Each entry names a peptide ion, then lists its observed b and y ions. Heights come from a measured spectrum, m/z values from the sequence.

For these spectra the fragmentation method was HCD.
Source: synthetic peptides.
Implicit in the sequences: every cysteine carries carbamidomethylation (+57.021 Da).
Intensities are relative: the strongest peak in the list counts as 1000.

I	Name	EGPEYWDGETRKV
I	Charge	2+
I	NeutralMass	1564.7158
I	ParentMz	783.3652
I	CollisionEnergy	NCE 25
Mass|RA|assignment
1320.549|30|b11
1282.606|60|y10
1153.564|440|y9
990.500|1000|y8
877.336|250|b7
804.421|700|y7
762.309|160|b6
724.826|360|b12^2
718.844|750|y12^2
690.333|990|y11^2
689.394|910|y6
577.285|150|y9^2
576.230|220|b5
503.330|230|y4
495.754|50|y8^2
413.167|190|b4
402.282|70|y3
284.124|100|b3
246.181|90|y2
//

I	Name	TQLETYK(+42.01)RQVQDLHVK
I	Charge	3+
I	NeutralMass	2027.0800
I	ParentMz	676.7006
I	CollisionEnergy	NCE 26
Mass|RA|assignment
964.023|20|y15^2
899.994|1000|y14^2
891.960|20|b14^2
843.452|410|y13^2
838.478|20|y7
778.931|210|y12^2
739.410|40|y6
728.407|70|y11^2
646.875|40|y10^2
645.346|20|b10^2
561.823|30|y9^2
496.324|40|y4
472.240|20|b4
383.240|20|y3
343.198|50|b3
246.181|10|y2
230.114|290|b2
147.113|20|y1
//

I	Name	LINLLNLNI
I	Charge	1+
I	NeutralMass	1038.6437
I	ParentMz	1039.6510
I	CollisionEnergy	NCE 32
Mass|RA|assignment
926.567|50|y8
794.513|60|b7
681.429|80|b6
567.386|60|b5
454.302|320|b4
341.218|1000|b3
246.145|40|y2
227.175|170|b2
//

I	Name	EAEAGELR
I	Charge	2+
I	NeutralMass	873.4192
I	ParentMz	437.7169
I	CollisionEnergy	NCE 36
Mass|RA|assignment
745.384|70|y7
674.347|330|y6
545.304|650|y5
474.267|650|y4
417.246|90|y3
288.203|750|y2
201.087|190|b2
175.119|1000|y1
//

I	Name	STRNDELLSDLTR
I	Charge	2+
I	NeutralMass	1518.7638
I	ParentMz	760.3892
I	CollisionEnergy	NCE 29
Mass|RA|assignment
1345.659|100|b12
1244.612|120|b11
1175.590|220|y10
1131.528|1000|b10
1016.501|70|b9
946.520|450|y8
929.469|180|b8
817.478|290|y7
816.385|130|b7
704.394|160|y6
703.301|190|b6
673.333|20|b12^2
666.349|40|y11^2
591.310|200|y5
574.258|530|b5
566.267|40|b10^2
504.278|30|y4
465.238|20|b8^2
459.231|30|b4
389.251|940|y3
345.188|130|b3
276.167|60|y2
189.087|30|b2
175.119|320|y1
//

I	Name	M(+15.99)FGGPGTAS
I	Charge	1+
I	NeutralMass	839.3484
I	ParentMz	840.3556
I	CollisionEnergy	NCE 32
Mass|RA|assignment
735.313|50|b8
664.276|70|b7
563.228|90|b6
546.252|130|y7
506.207|40|b5
489.230|340|y6
432.209|1000|y5
409.154|190|b4
352.133|110|b3
295.111|260|b2
278.135|50|y3
//